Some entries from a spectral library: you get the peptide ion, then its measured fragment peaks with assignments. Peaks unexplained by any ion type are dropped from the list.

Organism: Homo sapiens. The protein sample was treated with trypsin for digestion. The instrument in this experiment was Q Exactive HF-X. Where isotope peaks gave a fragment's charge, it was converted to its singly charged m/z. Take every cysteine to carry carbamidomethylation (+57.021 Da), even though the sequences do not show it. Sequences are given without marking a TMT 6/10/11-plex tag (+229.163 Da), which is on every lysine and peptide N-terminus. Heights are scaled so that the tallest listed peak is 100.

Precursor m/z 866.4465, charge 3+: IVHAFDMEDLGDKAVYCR
104.0525 4 imm M
110.0712 31 imm H
112.0866 3 imm R-17
120.0806 10 imm F
136.0757 11 imm Y
175.1189 23 y1
181.1080 4 internal HA-28
209.1032 11 internal HA
230.1700 100 tag ion
237.1344 10 internal VH
308.1709 5 internal VHA
315.2591 27 a1
318.1223 6 y2-17
334.1391 3 internal AFD
335.1494 3 y2
343.2539 53 b1
414.3266 4 a2
442.3224 39 b2
498.2109 6 y3
551.3856 6 a3
579.3820 41 b3
597.2803 4 y4
650.4173 17 b4
668.3160 6 y5
912.5131 36 b6
1025.5753 61 y6
1154.5801 8 b8-18
1197.6233 5 y8
1287.6204 21 b9
1310.7064 59 y9
1425.7295 4 y10
1572.7430 8 b12
Match confidence: confident, 99%

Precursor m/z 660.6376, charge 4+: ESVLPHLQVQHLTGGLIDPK
110.0713 33 imm H
207.1242 5 internal PH-28
216.0980 3 internal TGG
223.1556 2 internal HL-28
228.1345 2 internal QV
230.1702 11 tag ion
235.1191 5 internal PH
237.1680 10 y2^2+
242.1501 2 internal LQ
251.1505 3 internal HL
329.1821 2 internal LTGG
356.1930 1 internal QVQ
359.2125 2 b1
376.2758 20 y1
446.2440 5 b2
473.3293 100 y2
476.2625 2 internal PHLQ
517.3189 4 a3
545.3141 19 b3
570.3461 2 y3-18
588.3566 9 y3
630.4038 2 a4
658.3984 41 b4
701.4412 3 y4
703.3891 2 internal PHLQVQ
755.4524 4 b5
864.5151 9 a6
892.5104 29 b6
928.5687 2 y7
977.5988 3 a7
1005.5942 14 b7
1029.6147 2 y8
1105.6592 4 a8
1133.6533 31 b8
1204.7278 4 a9
1232.7216 22 b9
1332.7854 5 a10
1343.7660 3 b10-17
1360.7804 40 b10
1469.8445 14 a11
1479.8231 2 b11-18
1497.8394 24 b11
1582.9285 4 a12
1610.9246 4 b12
1693.9600 4 b13-18
1711.9685 5 b13
1750.9800 2 b14-18
1768.9937 7 b14
1807.9976 3 b15-18
1826.0144 16 b15
Match confidence: confident, 99%

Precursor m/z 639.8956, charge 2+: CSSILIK
230.1703 58 tag ion
288.1570 3 internal SSI
362.2057 8 a1
376.2756 33 y1
390.2007 12 b1
401.2397 2 internal SSIL
449.2376 3 a2
477.2325 5 b2
489.3596 13 y2
536.2700 3 a3
546.2537 2 b3-18
564.2651 15 b3
602.4440 13 y3
649.3541 7 a4
659.3389 3 b4-18
677.3492 17 b4
715.5283 3 y4
762.4382 2 a5
790.4336 20 b5
802.5609 3 y5
889.5925 6 y6
903.5172 9 b6
1278.7843 100 precursor
Match confidence: confident, 99%

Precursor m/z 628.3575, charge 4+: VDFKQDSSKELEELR
101.0708 3 imm Q
102.0548 4 imm E
120.0807 3 imm F
158.0922 2 y1-17
175.1189 13 y1
230.1700 27 tag ion
288.2029 16 y2
301.2432 2 a1
329.2371 4 b1
417.2452 2 y3
444.2653 8 b2
1191.6772 13 b6
1319.7365 11 y9
1852.0450 6 b10
2067.1528 9 y13
2094.1680 10 b12
2195.2178 8 a13
2223.2119 17 b13
2510.4048 100 precursor
Match confidence: confident, 99%